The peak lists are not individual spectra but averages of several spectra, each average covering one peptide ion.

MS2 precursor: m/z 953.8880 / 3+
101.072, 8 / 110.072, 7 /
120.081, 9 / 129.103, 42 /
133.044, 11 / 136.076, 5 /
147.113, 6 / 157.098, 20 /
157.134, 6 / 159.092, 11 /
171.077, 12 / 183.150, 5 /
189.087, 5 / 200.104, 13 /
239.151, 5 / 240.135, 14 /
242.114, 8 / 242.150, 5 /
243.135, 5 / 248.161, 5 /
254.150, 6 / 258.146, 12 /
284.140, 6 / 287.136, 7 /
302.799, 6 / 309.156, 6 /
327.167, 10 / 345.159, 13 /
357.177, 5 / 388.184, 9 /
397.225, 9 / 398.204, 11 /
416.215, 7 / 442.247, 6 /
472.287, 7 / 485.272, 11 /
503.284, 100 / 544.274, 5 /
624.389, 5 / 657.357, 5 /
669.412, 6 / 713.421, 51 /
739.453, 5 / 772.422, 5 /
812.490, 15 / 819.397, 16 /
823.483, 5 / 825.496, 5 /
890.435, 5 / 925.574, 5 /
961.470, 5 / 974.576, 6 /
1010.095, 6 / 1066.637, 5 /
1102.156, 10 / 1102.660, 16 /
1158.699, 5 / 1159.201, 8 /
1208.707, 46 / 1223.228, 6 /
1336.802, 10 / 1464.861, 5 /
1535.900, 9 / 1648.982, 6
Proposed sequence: GVTSAQIALAWLLAQKPWIVPIPGTTK (99%)
Molecular formula: C136H219N33O34; Explained intensity: 77%
Interpreted peaks:
- 147.113: y_1
- 248.161: y_2
- 503.284: y_5
- 713.421: y_7
- 812.490: y_8
- 925.574: y_9
- 1208.707: y_11
- 1336.802: y_12
- 1464.861: y_13
- 1535.900: y_14
- 1648.982: y_15
- 974.576: y_17²⁺
- 1010.095: y_18²⁺
- 1066.637: y_19²⁺
- 1102.156: y_20²⁺
- 1158.699: y_21²⁺
- 157.098: b_2
- 258.146: b_3
- 416.215: b_5
- 544.274: b_6
- 657.357: b_7
- 485.272: y_5-H2O
- 240.135: b_3-H2O
- 327.167: b_4-H2O
- 398.204: b_5-H2O
- 129.103: a_2
- 171.077: int. TS-H2O
- 189.087: int. TS
- 200.104: int. AQ
- 242.150: int. QI
- 284.140: int. PW
- 287.136: int. SAQ
- 357.177: int. PGTT
- 388.184: int. TSAQ
- 397.225: int. PWI
- 442.247: int. ALAW
- 101.072: imm(Q)
- 159.092: imm(W)
- 1102.660: y_20²⁺ M+1
- 1159.201: y_21²⁺ M+1

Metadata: The sample derives from Escherichia coli. Note that fragmentation was by HCD.